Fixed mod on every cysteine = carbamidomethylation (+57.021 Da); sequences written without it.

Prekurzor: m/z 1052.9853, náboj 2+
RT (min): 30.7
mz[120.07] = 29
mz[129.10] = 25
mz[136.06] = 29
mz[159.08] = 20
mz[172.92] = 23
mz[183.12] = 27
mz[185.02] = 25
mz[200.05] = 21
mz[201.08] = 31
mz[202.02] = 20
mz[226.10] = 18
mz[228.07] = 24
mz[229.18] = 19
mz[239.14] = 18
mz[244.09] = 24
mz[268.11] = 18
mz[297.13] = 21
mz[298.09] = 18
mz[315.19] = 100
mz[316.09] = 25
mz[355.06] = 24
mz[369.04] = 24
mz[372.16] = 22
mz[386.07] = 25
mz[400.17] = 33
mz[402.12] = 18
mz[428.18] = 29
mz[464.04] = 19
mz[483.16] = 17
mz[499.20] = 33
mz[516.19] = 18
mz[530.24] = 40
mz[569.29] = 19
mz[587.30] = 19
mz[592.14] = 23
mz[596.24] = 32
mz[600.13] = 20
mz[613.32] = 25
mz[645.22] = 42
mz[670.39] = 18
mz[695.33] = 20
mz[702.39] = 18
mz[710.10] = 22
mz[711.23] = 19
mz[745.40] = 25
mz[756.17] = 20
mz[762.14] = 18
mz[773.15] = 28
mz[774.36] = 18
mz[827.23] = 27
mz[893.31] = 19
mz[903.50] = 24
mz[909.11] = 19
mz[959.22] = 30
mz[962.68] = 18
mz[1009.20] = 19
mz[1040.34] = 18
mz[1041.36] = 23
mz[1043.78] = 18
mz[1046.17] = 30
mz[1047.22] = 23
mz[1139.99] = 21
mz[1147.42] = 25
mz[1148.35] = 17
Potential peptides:
1. LSNLANDVMTSWQDKYGY, probability 99%
Mods: none
Formula: C93H137N23O31S
Precursor mass error: -0.5 ppm
Matched intensity: 49%
Precursor neutral mass: 2103.956 Da
Residues the ladder does not order: L1-S2, D7-V8, G17-Y18
Matched peaks: Y immonium at 136.06, W immonium at 159.08, a2 at 172.92, b2-H2O at 183.12, b2 at 201.08, y2 at 239.14, b3-H2O at 297.13, b3 at 315.19, a4 at 400.17, y3 at 402.12, b4 at 428.18, b5 at 499.20, y4 at 530.24, b6-NH3 at 596.24, b6 at 613.32, y5 at 645.22, y6-NH3 at 756.17, y6 at 773.15, b8 at 827.23, y7 at 959.22, b10-H2O at 1041.36, prec-H2O^2 at 1043.78, y8 at 1046.17, y8+i at 1047.22, y9 at 1147.42, y9+i at 1148.35

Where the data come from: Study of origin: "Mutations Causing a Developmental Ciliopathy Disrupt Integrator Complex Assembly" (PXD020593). Species listed for the study: Drosophila melanogaster and Homo sapiens. The sample: strain: S2. Peptides were generated by digestion with trypsin. Mass spectrometer used: Orbitrap Fusion. Fragment tolerance: 0.5 m/z.